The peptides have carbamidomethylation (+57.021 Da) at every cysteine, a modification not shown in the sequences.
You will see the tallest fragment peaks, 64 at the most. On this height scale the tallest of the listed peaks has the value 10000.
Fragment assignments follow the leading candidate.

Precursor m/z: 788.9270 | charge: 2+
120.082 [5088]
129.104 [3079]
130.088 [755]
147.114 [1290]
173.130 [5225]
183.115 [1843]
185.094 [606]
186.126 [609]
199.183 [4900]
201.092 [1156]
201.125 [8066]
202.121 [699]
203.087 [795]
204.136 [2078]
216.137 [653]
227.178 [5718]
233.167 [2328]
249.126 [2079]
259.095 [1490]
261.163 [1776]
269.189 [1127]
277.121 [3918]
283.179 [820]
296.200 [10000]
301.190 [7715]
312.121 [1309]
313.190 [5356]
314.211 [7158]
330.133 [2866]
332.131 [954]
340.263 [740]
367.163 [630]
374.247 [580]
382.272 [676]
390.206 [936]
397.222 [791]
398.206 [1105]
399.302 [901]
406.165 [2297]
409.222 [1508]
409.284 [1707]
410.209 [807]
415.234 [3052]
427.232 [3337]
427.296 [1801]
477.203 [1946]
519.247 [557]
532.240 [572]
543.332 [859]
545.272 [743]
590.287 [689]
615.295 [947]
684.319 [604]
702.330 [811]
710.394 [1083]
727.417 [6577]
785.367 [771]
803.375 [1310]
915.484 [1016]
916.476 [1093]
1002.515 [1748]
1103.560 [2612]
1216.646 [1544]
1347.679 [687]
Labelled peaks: no ion series assigned
What it could be: not identified
Precursor neutral mass: 1575.839 Da

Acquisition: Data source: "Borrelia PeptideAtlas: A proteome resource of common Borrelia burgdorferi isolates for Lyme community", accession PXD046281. The biological material was derived from Borreliella burgdorferi. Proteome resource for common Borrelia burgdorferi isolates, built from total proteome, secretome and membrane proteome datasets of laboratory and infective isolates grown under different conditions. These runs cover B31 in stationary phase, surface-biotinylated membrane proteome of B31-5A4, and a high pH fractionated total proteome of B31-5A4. Experimental condition: strain: B31; time: stationary phase; method: Q Exactive.